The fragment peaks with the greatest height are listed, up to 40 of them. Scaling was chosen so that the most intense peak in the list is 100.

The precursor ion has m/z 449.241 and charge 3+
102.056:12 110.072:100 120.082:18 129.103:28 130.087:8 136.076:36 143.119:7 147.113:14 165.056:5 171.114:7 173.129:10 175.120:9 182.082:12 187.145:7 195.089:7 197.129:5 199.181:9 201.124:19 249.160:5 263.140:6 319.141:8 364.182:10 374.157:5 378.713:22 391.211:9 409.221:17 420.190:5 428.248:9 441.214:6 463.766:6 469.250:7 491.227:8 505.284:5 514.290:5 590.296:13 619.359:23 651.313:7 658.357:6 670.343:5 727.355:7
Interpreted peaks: y1 (182.082), y2 (319.141), y3 (420.190), y4 (491.227), y5 (590.296), y6 (727.355), y6^2 (364.182), y8^2 (469.250), b2 (195.089), b4 (409.221), b6 (619.359), b7^2 (378.713), b8^2 (428.248), b9^2 (463.766), b10^2 (514.290), b4-18 (391.211), b10-18^2 (505.284), int. GL-28 (143.119), int. GL (171.114), imm(H) (110.072), imm(Y) (136.076)
Sequences that fit: {"HGLTPLHVATHY": "very strong, 99%"}
Chemical formula: C62H92N18O16
Calculated monoisotopic mass: 1344.6939 Da
Share of listed intensity explained: 64%
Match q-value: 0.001
Measured neutral mass: 1344.701 Da

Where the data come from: The enzyme used for digestion was trypsin. The fragmentation method was HCD, and the measurements were made on Q Exactive.